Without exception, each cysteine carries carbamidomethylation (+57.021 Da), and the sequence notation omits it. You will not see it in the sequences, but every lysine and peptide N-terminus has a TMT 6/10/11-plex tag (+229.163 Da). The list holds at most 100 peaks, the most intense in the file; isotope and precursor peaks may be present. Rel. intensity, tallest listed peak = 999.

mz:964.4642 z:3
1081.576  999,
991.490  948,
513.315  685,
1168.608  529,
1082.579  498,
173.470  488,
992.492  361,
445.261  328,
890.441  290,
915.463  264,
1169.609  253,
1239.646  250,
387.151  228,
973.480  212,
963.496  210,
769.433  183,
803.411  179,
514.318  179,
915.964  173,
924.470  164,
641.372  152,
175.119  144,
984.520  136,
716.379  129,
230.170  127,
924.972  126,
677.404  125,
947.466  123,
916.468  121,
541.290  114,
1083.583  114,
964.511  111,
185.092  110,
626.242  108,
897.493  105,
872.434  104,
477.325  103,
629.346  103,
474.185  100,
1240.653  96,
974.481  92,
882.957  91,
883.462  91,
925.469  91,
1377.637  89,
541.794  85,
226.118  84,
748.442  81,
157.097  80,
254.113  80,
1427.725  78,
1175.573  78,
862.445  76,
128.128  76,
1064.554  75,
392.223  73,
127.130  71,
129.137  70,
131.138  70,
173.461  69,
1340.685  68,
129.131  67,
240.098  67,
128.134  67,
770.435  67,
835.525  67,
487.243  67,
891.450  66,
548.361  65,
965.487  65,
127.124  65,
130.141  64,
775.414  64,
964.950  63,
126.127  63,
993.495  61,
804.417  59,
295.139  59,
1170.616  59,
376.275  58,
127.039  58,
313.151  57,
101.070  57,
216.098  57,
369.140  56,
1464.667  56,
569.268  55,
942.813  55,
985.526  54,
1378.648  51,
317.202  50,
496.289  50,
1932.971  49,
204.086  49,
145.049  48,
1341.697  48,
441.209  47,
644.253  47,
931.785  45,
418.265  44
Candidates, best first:
1) SQPSSSSTPSSDSSTASPSQQQPQIR (confidence 0.99)
Modifications: only the fixed ones | Precursor mass error: -1.2 ppm | Explained intensity: 75% | Bond coverage: 20 of 25 | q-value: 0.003 | From protein: Mitochondrial inner membrane protease ATP23 (CTHT_0022430, G0S437) | Location: 4-29
Peak annotations: 1081.576 [y9] | 991.490 [b8] | 513.315 [y4] | 1168.608 [y10] | 1082.579 [y9 isotope] | 992.492 [b8 isotope] | 445.261 [b2] | 890.441 [b7] | 1169.609 [y10 isotope] | 1239.646 [y11] | 387.151 [internal-PSSD] | 973.480 [b8-H2O] | 963.496 [a8] | 769.433 [y6] | 803.411 [b6] | 514.318 [y4 isotope] | 641.372 [y5] | 175.119 [y1] | 984.520 [y8] | 716.379 [b5] | 230.170 [tag ion] | 541.290 [y9(2+)] | 1083.583 [y9 2nd isotope] | 185.092 [internal-PS] | 897.493 [y7] | 872.434 [b7-H2O] | 629.346 [b4] | 474.185 [internal-PSSDS] | 1240.653 [y11 isotope] | 974.481 [b8-H2O isotope] | 1377.637 [b12] | 541.794 [y9(2+) isotope] | 226.118 [internal-QP] | 157.097 [internal-PS-CO] | 1427.725 [y13] | 1175.573 [b10] | 862.445 [a7] | 128.128 [tag reporter] | 1064.554 [y9-NH3] | 127.130 [tag reporter] | 129.137 [tag reporter] | 131.138 [tag reporter] | 1340.685 [y12] | 129.131 [tag reporter] | 128.134 [tag reporter] | 770.435 [y6 isotope] | 891.450 [b7 isotope] | 127.124 [tag reporter] | 130.141 [tag reporter] | 775.414 [a6] | 126.127 [tag reporter] | 993.495 [b8 2nd isotope] | 804.417 [b6 isotope] | 295.139 [internal-QPS-H2O] | 1170.616 [y10 2nd isotope] | 313.151 [internal-QPS] | 101.070 [immonium Q] | 216.098 [internal-SQ] | 1464.667 [b13] | 569.268 [internal-PSQQQ] | 985.526 [y8 isotope] | 1378.648 [b12 isotope] | 317.202 [b1] | 496.289 [y4-NH3] | 1341.697 [y12 isotope] | 441.209 [internal-PSQQ]

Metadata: The sample originates from Thermochaetoides thermophila. Sample conditions: strain: CGMCC 3.17990; material: mycelium; medium: CCM medium; time: 3 days growth; temperature: 30, 50 and 55 °C mixed in one TMT set; fraction: 1. The protease here was trypsin. Run on Q Exactive Plus, fragmented with HCD.